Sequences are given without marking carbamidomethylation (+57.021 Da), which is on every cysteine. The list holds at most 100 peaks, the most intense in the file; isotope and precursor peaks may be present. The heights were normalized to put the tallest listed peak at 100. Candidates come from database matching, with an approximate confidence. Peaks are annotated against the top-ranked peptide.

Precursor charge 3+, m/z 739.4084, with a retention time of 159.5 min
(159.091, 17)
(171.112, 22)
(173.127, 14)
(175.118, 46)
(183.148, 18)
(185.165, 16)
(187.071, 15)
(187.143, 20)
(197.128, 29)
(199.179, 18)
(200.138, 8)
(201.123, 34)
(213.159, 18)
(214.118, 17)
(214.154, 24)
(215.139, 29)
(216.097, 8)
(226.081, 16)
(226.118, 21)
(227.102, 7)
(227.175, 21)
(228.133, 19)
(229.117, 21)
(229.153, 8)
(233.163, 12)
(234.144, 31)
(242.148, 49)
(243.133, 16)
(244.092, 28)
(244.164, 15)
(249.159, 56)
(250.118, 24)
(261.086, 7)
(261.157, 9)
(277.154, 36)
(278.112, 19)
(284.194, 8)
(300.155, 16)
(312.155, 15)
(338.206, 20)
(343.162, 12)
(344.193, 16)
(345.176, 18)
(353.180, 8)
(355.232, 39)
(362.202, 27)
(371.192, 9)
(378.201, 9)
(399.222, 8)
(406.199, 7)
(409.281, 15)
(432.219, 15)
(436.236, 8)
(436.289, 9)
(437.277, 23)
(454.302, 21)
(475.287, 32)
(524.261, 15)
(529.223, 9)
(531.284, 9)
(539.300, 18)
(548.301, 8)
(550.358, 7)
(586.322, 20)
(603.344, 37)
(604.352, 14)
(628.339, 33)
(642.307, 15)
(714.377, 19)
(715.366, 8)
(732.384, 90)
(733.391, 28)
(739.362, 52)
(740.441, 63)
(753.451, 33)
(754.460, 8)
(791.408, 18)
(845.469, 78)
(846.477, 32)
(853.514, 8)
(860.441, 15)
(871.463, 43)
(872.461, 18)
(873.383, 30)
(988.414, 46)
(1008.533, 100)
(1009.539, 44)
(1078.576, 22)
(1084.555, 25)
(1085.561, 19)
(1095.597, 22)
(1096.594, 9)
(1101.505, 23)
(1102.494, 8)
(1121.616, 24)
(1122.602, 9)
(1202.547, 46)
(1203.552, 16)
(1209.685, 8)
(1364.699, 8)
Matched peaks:
234.144: y2+ +SK
362.202: y3+ +Q
475.287: y4+ +L
603.344: y5+ +Q
732.384: y6+ +E
845.469: y7+ +L
1008.533: y8+ +Y
1121.616: y9+ +L
1364.699: y11+ +NE
242.148: b2+ +QL
355.232: b3+ +L
454.302: b4+ +V
753.451: b7+ +LGE
1095.597: b10+ +VNE
344.193: y3-H2O+
345.176: y3-NH3+
586.322: y5-NH3+
714.377: y6-H2O+
715.366: y6-NH3+
338.206: b3-NH3+
436.289: b4-H2O+
437.277: b4-NH3+
550.358: b5-NH3+
1078.576: b10-NH3+
214.154: a2+
300.155: int(LGE)
343.162: int(EVN)
353.180: int(LEQ-H2O)
371.192: int(LEQ)
399.222: int(VLGE)
406.199: int(ELY)
604.352: y5+ M+1
733.391: y6+ M+1
754.460: b7+ M+1
846.477: y7+ M+1
1009.539: y8+ M+1
1096.594: b10+ M+1
Top candidate: QLLVLGEVNELYLEQLQSK
Confidence: 0.99
Modified residues: none
Formula: C100H166N24O32
Share of listed intensity explained: 43%
Bond coverage: 13 of 18
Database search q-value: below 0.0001
Protein match: Hamartin (Tsc1, Q9EP53)
Position in protein: 848-866
Species: Mus musculus
Order taken from the database: Q1-L2, L5-E7, N9-E10, S18-K19
Probably co-isolated: YLTLDSFDAMFR (2+), giving y1+ 175.118, b2+ 277.154, b3+ 378.201, y4+ 524.261, y7+ 873.383, y8+ 988.414, y9+ 1101.505, y10+ 1202.547

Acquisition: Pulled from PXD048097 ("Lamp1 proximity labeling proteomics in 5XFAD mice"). The sample comes from Mus musculus. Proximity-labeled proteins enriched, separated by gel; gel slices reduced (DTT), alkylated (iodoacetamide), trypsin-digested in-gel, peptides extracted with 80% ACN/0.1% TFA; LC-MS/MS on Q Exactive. Sample details: treatment: proximity labeling with Lamp1 bait. Digestion was done with trypsin. Instrument: Q Exactive (fragmentation by HCD).